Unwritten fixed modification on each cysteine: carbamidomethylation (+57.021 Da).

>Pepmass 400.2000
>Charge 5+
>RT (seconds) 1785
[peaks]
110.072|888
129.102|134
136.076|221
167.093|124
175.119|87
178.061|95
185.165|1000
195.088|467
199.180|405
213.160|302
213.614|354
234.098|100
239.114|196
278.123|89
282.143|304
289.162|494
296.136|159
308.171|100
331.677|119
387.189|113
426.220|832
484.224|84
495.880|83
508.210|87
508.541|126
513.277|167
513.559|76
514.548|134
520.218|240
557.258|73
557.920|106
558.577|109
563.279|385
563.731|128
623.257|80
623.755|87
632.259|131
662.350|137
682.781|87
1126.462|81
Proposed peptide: [+43.0058]-LVLSGHTHSACEVHHGGR
P(correct): 90%
Modifications: carbamylation on the N-terminus | Molecular formula: C82H129N31O26S | Calculated monoisotopic mass: 1995.9446 Da | Error: +9.5 ppm | Backbone bonds with an ion: 5 of 17 | Stretches of unproven order: L1-E12
Peak labels: 175.119: y1; 289.162: y3; 426.220: y4; 213.614: y4^2; 563.279: y5; 282.143: y5^2; 662.350: y6; 331.677: y6^2; 387.189: y7-H2O^2; 129.102: a1; 167.093: GH-CO internal; 185.165: VL-CO internal; 195.088: GH internal; 213.160: VL internal; 239.114: HT internal; 278.123: GHT-H2O internal; 296.136: GHT internal; 110.072: immonium H

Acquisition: In terms of species, the sample is from Homo sapiens. Digestion of the proteins employed trypsin. Ions fragmented via HCD.